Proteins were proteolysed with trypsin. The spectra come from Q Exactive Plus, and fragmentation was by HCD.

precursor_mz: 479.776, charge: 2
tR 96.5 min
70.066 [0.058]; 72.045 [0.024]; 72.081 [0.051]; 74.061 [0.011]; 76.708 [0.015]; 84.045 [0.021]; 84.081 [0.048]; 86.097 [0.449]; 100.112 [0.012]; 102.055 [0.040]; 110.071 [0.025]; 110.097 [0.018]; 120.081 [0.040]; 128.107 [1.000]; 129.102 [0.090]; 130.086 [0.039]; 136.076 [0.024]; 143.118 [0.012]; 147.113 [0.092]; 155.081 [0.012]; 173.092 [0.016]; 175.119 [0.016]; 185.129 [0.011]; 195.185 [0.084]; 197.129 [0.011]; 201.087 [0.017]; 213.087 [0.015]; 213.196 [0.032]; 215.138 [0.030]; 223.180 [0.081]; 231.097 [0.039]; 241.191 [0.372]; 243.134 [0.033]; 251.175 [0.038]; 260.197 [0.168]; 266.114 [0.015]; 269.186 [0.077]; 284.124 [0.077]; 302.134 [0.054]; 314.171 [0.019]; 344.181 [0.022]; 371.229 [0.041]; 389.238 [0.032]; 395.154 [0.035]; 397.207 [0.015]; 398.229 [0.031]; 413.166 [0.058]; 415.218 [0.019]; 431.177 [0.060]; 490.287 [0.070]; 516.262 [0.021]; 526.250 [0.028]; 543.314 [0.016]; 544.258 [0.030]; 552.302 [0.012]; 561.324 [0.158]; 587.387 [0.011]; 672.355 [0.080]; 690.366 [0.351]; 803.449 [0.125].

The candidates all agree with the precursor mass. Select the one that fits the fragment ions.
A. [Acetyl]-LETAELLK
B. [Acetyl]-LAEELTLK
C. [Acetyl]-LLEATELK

Candidate C. The b and y ions that match come to 3 for A, 3 for B and 9 for C.

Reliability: 85%
Ion assignments:
| m/z | ion |
|---|---|
| 74.061 | immonium T |
| 84.045 | immonium E-H2O |
| 84.081 | immonium K-NH3 |
| 86.097 | immonium L/I |
| 102.055 | immonium E |
| 128.107 | a1 |
| 129.102 | y1-H2O |
| 130.086 | y1-NH3 |
| 147.113 | y1 |
| 155.081 | AT-H2O internal |
| 173.092 | AT internal |
| 201.087 | EA internal |
| 213.087 | TE-H2O internal |
| 215.138 | LE-CO internal |
| 231.097 | TE internal |
| 241.191 | a2 |
| 243.134 | LE internal |
| 251.175 | b2-H2O |
| 260.197 | y2 |
| 269.186 | b2 |
| 284.124 | EAT-H2O internal |
| 302.134 | EAT internal |
| 314.171 | LEA internal |
| 344.181 | TEL internal |
| 371.229 | y3-H2O |
| 389.238 | y3 |
| 398.229 | b3 |
| 415.218 | LEAT internal |
| 431.177 | EATE internal |
| 490.287 | y4 |
| 543.314 | y5-H2O |
| 552.302 | b5-H2O |
| 561.324 | y5 |
| 672.355 | y6-H2O |
| 690.366 | y6 |
| 803.449 | y7 |